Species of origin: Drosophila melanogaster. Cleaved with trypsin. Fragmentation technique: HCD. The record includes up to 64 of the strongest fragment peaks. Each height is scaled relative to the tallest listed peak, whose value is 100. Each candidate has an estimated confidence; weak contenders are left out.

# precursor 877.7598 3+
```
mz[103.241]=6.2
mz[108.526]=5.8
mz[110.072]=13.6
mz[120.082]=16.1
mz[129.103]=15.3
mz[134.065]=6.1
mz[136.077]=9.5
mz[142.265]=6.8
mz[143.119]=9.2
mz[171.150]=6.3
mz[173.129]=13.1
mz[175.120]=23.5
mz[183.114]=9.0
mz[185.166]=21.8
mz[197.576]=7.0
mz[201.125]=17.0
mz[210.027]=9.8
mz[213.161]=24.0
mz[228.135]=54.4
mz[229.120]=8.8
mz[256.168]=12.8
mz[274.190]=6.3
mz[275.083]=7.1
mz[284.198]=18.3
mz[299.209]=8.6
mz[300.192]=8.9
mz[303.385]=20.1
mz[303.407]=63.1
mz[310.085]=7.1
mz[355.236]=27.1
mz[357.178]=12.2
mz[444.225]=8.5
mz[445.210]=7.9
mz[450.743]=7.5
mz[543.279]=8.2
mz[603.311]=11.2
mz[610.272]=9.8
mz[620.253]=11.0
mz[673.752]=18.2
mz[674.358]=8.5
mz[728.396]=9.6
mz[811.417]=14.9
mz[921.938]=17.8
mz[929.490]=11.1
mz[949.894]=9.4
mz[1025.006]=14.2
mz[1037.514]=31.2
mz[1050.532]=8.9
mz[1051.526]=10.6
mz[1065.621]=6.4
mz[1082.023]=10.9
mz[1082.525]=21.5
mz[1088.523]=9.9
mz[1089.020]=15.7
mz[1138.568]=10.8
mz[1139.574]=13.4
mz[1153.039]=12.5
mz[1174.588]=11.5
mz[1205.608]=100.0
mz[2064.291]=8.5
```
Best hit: GAVVESFVSYC(cam)GGLPAPEHSNNALR 0.90
Elemental formula: C114H175N33O37S; Monoisotopic mass: 2630.2547 Da; Precursor mass error: +1.1 ppm; Bond coverage: 10 of 24; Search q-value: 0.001
Assigned peaks: {"110.07": "Imm-H", "120.08": "Imm-F", "136.08": "Imm-Y", "175.12": "y1+", "228.14": "b3+", "275.08": "int(C(cam)GG)", "543.28": "b6+", "603.31": "y11++", "674.36": "y6+", "811.42": "y7+", "921.94": "y17++", "1037.51": "y9+", "1088.52": "y20++", "1089.02": "y20++ isotope", "1153.04": "y21++", "1205.61": "y11+"}